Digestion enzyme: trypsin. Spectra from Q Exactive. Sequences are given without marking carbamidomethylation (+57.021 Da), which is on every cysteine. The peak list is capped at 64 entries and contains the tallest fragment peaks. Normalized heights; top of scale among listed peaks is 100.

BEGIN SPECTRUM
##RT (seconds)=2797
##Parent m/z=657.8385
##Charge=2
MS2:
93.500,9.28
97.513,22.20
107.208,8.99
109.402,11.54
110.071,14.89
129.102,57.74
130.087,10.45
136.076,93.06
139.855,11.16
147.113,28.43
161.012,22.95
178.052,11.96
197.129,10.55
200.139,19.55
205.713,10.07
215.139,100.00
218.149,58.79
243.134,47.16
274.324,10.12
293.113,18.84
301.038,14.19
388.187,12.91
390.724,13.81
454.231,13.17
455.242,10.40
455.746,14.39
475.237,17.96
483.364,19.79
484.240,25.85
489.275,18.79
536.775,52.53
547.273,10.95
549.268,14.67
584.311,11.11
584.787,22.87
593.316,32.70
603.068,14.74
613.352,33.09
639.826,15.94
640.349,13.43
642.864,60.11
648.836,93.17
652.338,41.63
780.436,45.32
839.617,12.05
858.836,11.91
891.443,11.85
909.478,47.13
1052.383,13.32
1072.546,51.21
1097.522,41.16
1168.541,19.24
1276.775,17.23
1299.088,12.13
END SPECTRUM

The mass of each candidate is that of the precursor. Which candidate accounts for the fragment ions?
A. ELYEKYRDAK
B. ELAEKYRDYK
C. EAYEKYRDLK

A (ELYEKYRDAK).

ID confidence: 0.99
Identified fragments:
m/z 147.113: y1
m/z 218.149: y2
m/z 489.275: y4
m/z 652.338: y5
m/z 780.436: y6
m/z 390.724: y6 2+
m/z 909.478: y7
m/z 455.242: y7 2+
m/z 1072.546: y8
m/z 536.775: y8 2+
m/z 593.316: y9 2+
m/z 243.134: b2
m/z 1097.522: b8
m/z 549.268: b8 2+
m/z 584.787: b9 2+
m/z 129.102: y1-H2O
m/z 130.087: y1-NH3
m/z 200.139: y2-H2O
m/z 584.311: y9-H2O 2+
m/z 388.187: b3-H2O
m/z 215.139: a2
m/z 648.836: precursor-H2O 2+
m/z 293.113: internal YE
m/z 136.076: immonium Y